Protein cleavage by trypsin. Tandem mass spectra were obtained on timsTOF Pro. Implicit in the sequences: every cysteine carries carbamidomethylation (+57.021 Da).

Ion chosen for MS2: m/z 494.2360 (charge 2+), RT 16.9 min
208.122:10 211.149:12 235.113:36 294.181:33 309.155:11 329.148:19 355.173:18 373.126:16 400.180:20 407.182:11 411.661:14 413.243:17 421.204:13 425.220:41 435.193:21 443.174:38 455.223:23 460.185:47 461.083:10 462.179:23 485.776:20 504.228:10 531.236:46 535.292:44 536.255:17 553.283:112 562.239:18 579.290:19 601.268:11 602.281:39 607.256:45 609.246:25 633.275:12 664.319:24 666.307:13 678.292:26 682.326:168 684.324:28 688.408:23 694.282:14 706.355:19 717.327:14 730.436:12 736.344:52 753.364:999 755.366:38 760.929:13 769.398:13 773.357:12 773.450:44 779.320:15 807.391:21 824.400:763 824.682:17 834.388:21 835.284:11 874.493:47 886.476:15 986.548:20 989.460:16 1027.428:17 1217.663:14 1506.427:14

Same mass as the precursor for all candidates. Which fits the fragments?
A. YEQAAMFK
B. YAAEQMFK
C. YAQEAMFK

Option B. Matched b and y ions stand at 4 for A, 8 for B and 5 for C.

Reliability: 99%
Ions assigned: [(294.181, "y2"), (425.220, "y3"), (553.283, "y4"), (682.326, "y5"), (753.364, "y6"), (824.400, "y7"), (435.193, "b4"), (694.282, "b6"), (536.255, "y4-NH3"), (664.319, "y5-H2O"), (736.344, "y6-NH3"), (329.148, "internal AEQ"), (460.185, "internal AEQM")]